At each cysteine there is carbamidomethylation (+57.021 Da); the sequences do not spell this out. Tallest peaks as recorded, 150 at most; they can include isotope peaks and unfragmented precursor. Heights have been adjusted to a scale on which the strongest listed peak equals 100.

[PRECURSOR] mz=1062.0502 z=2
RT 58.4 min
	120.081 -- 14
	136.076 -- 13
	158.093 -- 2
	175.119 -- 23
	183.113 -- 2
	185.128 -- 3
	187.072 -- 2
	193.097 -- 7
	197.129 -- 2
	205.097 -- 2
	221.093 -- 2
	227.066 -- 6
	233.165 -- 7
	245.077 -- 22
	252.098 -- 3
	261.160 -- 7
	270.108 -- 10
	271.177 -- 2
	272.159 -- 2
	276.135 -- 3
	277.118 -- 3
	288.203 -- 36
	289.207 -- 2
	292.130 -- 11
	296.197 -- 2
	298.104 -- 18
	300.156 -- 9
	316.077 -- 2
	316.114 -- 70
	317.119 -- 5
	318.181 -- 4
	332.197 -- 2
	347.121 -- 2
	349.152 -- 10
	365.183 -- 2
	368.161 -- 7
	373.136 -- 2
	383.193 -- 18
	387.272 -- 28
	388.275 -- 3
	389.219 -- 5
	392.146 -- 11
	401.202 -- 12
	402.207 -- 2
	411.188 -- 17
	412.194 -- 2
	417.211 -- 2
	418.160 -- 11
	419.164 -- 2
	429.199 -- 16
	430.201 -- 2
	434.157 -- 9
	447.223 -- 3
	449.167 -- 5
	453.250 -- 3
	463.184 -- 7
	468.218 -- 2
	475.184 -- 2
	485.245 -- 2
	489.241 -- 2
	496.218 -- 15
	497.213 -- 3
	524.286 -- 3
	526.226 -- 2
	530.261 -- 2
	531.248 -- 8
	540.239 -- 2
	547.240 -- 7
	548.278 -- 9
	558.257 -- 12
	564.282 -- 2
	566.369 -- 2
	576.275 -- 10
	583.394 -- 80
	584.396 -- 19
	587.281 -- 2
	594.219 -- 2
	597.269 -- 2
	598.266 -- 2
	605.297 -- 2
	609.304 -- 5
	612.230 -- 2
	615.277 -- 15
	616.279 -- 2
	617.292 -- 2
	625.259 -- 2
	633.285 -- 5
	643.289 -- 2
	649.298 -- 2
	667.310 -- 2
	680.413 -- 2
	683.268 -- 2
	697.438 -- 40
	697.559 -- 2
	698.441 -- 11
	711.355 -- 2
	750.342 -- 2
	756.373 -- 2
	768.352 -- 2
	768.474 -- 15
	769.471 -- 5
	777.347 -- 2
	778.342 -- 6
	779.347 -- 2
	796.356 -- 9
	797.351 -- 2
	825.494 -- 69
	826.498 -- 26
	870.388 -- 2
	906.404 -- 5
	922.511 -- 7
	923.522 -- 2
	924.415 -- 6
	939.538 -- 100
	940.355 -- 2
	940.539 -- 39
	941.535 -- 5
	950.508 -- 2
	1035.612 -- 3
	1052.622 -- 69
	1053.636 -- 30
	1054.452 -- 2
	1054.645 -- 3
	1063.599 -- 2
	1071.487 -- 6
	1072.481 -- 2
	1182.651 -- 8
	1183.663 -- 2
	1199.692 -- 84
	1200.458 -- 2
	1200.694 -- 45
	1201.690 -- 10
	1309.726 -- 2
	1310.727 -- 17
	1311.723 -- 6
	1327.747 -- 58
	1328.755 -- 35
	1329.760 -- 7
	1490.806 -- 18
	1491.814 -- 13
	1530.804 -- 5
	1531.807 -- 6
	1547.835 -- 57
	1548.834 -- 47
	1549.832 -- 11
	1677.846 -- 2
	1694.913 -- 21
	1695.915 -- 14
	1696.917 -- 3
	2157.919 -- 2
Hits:
- EDALFGYQFLNGANPVVLR	very strong, 99%
PTMs: none
Formula: C98H147N25O28
Calculated monoisotopic mass: 2122.0847 Da
Precursor mass error: +0.5 ppm
Cleavages seen: 16 of 18
Source protein: Polyunsaturated fatty acid lipoxygenase ALOX15 (ALOX15, P16050)
Assigned peaks: 120.081 [immonium F], 136.076 [immonium Y], 158.093 [y1-17], 175.119 [y1], 185.128 [AL internal], 187.072 [DA internal], 193.097 [GY-28 internal], 197.129 [PV internal], 205.097 [FG internal], 221.093 [GY internal], 227.066 [b2-18], 233.165 [LF-28 internal], 245.077 [b2], 261.160 [LF internal], 271.177 [y2-17], 276.135 [QF internal], 288.203 [y2], 289.207 [y2+i], 292.130 [YQ internal], 296.197 [PVV internal], 298.104 [b3-18], 300.156 [DAL internal], 316.114 [b3], 317.119 [b3+i], 318.181 [LFG internal], 332.197 [ALF internal], 349.152 [GYQ internal], 368.161 [FGY internal], 387.272 [y3], 388.275 [y3+i], 389.219 [QFL internal], 401.202 [a4], 402.207 [a4+i], 411.188 [b4-18], 412.194 [b4-18+i], 429.199 [b4], 430.201 [b4+i], 447.223 [DALF internal], 496.218 [FGYQ internal], 558.257 [b5-18], 566.369 [y5-17], 583.394 [y5], 584.396 [y5+i], 605.297 [a6], 615.277 [b6-18], 616.279 [b6-18+i], 633.285 [b6], 680.413 [y6-17], 697.438 [y6], 698.441 [y6+i], 768.352 [a7], 768.474 [y7], 769.471 [y7+i], 778.342 [b7-18], 779.347 [b7-18+i], 796.356 [b7], 825.494 [y8], 826.498 [y8+i], 906.404 [b8-18], 922.511 [y9-17], 923.522 [y9-17+i], 924.415 [b8], 939.538 [y9], 940.539 [y9+i], 941.535 [y9+2i], 1052.622 [y10], 1054.452 [b9-17], 1071.487 [b9], 1199.692 [y11], 1200.694 [y11+i], 1201.690 [y11+2i], 1310.727 [y12-17], 1311.723 [y12-17+i], 1327.747 [y12], 1328.755 [y12+i], 1329.760 [y12+2i], 1490.806 [y13], 1491.814 [y13+i], 1530.804 [y14-17], 1531.807 [y14-17+i], 1547.835 [y14], 1548.834 [y14+i], 1549.832 [y14+2i], 1694.913 [y15], 1695.915 [y15+i], 1696.917 [y15+2i]

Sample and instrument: The specimen is from Homo sapiens. Peptides were produced with trypsin as the protease. The fragments were produced by HCD.